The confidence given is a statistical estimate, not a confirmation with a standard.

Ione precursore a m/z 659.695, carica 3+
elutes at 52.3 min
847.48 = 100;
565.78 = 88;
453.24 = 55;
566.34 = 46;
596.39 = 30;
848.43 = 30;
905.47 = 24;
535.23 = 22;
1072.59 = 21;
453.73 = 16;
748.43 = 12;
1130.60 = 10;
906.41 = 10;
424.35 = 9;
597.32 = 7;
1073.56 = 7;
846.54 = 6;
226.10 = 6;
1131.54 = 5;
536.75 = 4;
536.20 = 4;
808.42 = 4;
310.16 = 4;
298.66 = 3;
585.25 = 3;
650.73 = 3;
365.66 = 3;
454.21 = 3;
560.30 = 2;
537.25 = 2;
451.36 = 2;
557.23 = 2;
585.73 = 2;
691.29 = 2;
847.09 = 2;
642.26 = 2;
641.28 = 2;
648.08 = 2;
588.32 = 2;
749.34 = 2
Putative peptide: (+304.21)-AVESGVPQPPDPPVQR
Probability: 0.90
Calculated mass: 1976.0652 Da
Intensity explained: 76%
Cleavages seen: 5 of 15
From protein: BRCA2 and CDKN1A-interacting protein (BCCIP, Q9P287)
Taxon: Homo sapiens
What each peak is: 847.48 is b6, 565.78 is y10²⁺, 453.24 is y8²⁺, 596.39 is y5, 848.43 is b6 13C, 905.47 is y8, 1072.59 is b8, 748.43 is b5, 1130.60 is y10, 906.41 is y8 13C, 424.35 is b6²⁺, 597.32 is y5 13C, 1073.56 is b8 13C, 1131.54 is y10 13C, 536.75 is b8²⁺, 808.42 is y7, 298.66 is y5²⁺, 585.25 is b9²⁺, 749.34 is b5 13C

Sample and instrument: The specimen is from Homo sapiens. The sample: strain: Ramos; material: cells; extract: streptavidin enrichment of probe-labelled proteins (protein-directed ABPP); method: TMT multiplex, MS3, Orbitrap; multiplexed conditions: DMSO or competitors FWG-1A, FWG-1B, FWG-2A, FWG-2B (50 µM, 3 h) followed by alkyne probes FWG-3A, FWG-3B, FWG-4A, FWG-4B (10 µM, 1 h); fraction: 05. Digestion protease: trypsin. Note that fragmentation was by CID. Expect fragment mass errors of up to 0.5 m/z.